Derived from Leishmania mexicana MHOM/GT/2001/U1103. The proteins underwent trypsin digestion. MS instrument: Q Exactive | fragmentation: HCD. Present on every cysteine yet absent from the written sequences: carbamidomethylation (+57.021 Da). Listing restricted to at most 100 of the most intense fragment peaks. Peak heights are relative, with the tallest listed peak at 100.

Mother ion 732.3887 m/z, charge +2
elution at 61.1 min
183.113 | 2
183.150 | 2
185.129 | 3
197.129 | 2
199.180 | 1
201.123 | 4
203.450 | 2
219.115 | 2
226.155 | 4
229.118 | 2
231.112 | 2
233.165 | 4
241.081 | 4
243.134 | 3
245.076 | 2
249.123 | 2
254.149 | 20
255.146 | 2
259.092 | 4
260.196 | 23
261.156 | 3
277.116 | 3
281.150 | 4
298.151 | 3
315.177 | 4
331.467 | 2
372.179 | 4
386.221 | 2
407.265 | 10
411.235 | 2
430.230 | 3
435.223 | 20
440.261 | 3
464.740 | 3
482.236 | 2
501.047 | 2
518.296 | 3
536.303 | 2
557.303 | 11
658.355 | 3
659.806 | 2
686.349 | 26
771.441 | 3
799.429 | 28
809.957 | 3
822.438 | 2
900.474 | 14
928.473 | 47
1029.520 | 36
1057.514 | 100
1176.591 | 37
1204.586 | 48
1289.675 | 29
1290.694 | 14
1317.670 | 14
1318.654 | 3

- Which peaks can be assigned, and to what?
  241.081 EE-H2O internal, 243.134 LE internal, 249.123 EF-CO internal, 259.092 EE internal, 260.196 y2, 277.116 EF internal, 298.151 b3-NH3, 315.177 b3, 372.179 LEE internal, 407.265 y3, 411.235 b4-NH3, 464.740 b8²⁺, 518.296 y4-H2O, 536.303 y4, 557.303 b5, 658.355 a6, 686.349 b6, 799.429 b7, 900.474 a8, 928.473 b8, 1029.520 a9, 1057.514 b9, 1176.591 a10, 1204.586 b10, 1289.675 a11, 1317.670 b11

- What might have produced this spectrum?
  TGRLEELEEFLK
Match probability: 99%
Close rivals: none in contention

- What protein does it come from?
  Clathrin heavy chain (LMXM_36_1630, E9AST4), residues 1197 to 1208.

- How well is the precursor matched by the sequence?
  Error -2.7 ppm vs. calculated m/z 732.3907.

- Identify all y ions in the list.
  y2, y3 and y4.

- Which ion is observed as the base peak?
  The ion b9 accounts for m/z 1057.514: the first 9 residues (TGRLEELEE), charge 1+.